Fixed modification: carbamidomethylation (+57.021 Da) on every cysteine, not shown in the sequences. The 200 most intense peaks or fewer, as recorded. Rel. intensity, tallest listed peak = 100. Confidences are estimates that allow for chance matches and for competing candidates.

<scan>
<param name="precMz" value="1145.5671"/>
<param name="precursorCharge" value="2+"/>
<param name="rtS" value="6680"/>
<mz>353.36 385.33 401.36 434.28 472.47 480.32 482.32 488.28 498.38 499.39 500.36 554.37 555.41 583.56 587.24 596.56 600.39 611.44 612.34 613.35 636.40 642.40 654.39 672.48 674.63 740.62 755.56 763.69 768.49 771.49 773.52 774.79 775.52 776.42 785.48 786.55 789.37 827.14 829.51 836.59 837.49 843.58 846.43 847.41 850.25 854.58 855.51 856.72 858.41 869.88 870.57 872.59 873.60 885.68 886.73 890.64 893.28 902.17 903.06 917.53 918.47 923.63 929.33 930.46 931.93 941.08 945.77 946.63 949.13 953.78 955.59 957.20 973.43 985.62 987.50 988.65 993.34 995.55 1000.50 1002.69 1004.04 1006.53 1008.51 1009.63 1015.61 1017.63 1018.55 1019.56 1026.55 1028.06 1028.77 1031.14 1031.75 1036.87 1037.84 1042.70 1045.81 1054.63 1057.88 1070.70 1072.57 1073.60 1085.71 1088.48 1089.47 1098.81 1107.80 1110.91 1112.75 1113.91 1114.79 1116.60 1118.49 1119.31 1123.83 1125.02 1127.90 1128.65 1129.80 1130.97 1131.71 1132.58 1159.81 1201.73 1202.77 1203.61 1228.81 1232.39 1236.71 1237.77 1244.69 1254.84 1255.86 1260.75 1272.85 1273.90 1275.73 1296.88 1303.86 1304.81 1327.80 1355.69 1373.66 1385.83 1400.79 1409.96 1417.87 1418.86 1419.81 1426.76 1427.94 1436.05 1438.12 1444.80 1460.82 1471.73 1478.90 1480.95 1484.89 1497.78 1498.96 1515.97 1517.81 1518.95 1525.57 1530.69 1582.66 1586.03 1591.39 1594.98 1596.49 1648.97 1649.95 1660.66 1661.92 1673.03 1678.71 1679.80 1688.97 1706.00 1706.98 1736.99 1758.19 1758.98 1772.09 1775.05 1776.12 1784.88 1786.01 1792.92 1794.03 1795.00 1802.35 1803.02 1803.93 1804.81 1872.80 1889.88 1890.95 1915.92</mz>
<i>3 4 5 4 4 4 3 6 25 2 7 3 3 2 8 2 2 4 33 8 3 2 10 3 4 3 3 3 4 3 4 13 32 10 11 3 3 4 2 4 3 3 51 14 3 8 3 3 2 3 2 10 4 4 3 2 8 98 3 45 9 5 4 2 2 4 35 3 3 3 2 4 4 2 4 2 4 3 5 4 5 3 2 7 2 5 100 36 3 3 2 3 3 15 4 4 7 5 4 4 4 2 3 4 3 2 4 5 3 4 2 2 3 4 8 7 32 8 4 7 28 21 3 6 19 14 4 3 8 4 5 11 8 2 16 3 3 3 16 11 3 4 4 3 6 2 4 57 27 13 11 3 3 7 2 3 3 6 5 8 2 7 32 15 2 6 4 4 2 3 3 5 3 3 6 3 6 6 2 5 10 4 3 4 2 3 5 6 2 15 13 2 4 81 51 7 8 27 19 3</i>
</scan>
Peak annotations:
| m/z | ion |
|---|---|
| 498.38 | y4 |
| 612.34 | y5 |
| 775.52 | y6 |
| 846.43 | y7 |
| 917.53 | y8 |
| 1018.55 | y9 |
| 1131.71 | y10 |
| 1202.77 | y11 |
| 1303.86 | y12 |
| 1418.86 | y13 |
| 1517.81 | y14 |
| 1648.97 | y15 |
| 1706.00 | y16 |
| 1803.02 | y17 |
| 902.17 | y17^2+ |
| 945.77 | y18^2+ |
| 488.28 | b5 |
| 642.40 | b7 |
| 773.52 | b8 |
| 872.59 | b9 |
| 987.50 | b10 |
| 1159.81 | b12 |
| 1272.85 | b13 |
| 1444.80 | b15 |
| 1515.97 | b16 |
| 1792.92 | b18 |
| 1400.79 | y13-18 |
| 1036.87 | y20-18^2+ |
| 755.56 | b8-18 |
| 854.58 | b9-18 |
| 1070.70 | b11-18 |
| 1254.84 | b13-18 |
| 1426.76 | b15-18 |
| 1497.78 | b16-18 |
| 1775.05 | b18-18 |
| 1889.88 | y18 or b19 |
| 499.39 | y4 isotope |
| 613.35 | y5 isotope |
| 776.42 | y6 isotope |
| 847.41 | y7 isotope |
| 855.51 | b9-18 isotope |
| 873.60 | b9 isotope |
| 918.47 | y8 isotope |
| 988.65 | b10 isotope |
| 1019.56 | y9 isotope |
| 1132.58 | y10 isotope |
| 1203.61 | y11 isotope |
| 1255.86 | b13-18 isotope |
| 1273.90 | b13 isotope |
| 1304.81 | y12 isotope |
| 1419.81 | y13 isotope |
| 1427.94 | b15-18 isotope |
| 1498.96 | b16-18 isotope |
| 1518.95 | y14 isotope |
| 1649.95 | y15 isotope |
| 1794.03 | b18 isotope |
| 1803.93 | y17 isotope |
Proposed peptide: VTSISPGMVDTAITAAYNPTDR[Label:13C(6)15N(4)]
Confidence: confident
PTMs: a heavy SILAC label on R22
Elemental formula: C91[13C]6H158N22[15N]4O35S
Precursor mass error: +0.4 ppm
Matched intensity: 64%
Bonds covered: 15 of 21
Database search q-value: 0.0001
Source protein: NAD-dependent epimerase/dehydratase (NWMN_2375, A0A0H3KAF8)
Organism: Staphylococcus aureus

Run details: The origin of the sample is Staphylococcus aureus subsp. aureus str. Newman. The protein sample was treated with trypsin for digestion. Method used for fragmentation: CID. Fragment tolerance: 0.5 m/z.